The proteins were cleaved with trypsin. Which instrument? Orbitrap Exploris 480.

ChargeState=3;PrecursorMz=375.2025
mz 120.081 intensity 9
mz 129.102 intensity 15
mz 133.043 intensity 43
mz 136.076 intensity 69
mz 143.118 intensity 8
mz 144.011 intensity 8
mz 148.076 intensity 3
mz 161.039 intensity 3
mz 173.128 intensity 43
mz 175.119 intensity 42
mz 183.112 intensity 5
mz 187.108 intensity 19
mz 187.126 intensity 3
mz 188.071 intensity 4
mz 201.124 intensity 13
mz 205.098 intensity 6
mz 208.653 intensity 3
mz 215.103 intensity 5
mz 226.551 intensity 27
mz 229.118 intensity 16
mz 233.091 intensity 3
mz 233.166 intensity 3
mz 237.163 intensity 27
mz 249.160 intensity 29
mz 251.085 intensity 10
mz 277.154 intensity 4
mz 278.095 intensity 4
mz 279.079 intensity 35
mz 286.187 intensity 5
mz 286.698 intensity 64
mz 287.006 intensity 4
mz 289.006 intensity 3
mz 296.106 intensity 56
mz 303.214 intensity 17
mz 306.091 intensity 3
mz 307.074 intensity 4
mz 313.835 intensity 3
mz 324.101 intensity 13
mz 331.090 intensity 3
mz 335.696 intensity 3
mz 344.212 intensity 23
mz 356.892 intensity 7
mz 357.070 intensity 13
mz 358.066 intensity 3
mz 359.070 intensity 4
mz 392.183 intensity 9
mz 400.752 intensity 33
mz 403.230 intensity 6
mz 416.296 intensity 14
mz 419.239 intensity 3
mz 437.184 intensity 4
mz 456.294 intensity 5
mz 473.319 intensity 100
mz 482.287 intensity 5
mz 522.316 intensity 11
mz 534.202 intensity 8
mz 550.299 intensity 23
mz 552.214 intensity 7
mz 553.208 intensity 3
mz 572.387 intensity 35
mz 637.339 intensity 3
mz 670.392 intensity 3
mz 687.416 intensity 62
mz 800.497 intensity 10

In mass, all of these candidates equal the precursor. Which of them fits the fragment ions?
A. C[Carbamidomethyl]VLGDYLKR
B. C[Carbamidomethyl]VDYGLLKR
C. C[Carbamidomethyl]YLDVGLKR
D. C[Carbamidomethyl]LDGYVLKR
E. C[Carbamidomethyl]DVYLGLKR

C. Number of matched b and y ions: 5 for A, 5 for B, 16 for C, 5 for D and 7 for E.

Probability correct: 0.99
Fragment ions: y1 +R 175.12; y2 +K 303.21; y3 +L 416.30; y3++ 208.65; y4 +G 473.32; y4++ 237.16; y5 +V 572.39; y5++ 286.70; y6 +D 687.42; y6++ 344.21; y7 +L 800.50; y7++ 400.75; y8++ +Y 482.29; b2 +C[Carbamidomethyl]Y 324.10; b3 +L 437.18; b4 +D 552.21; y2-NH3 286.19; y4-NH3 456.29; y6-NH3 670.39; y6-NH3++ 335.70; b2-H2O 306.09; b4-H2O 534.20; a1 133.04; a2 296.11; internal DV-CO 187.11; internal LD-CO 201.12; internal DV 215.10; internal LD 229.12; internal YL-CO 249.16; internal YL 277.15; internal YLD 392.18; Imm-Y 136.08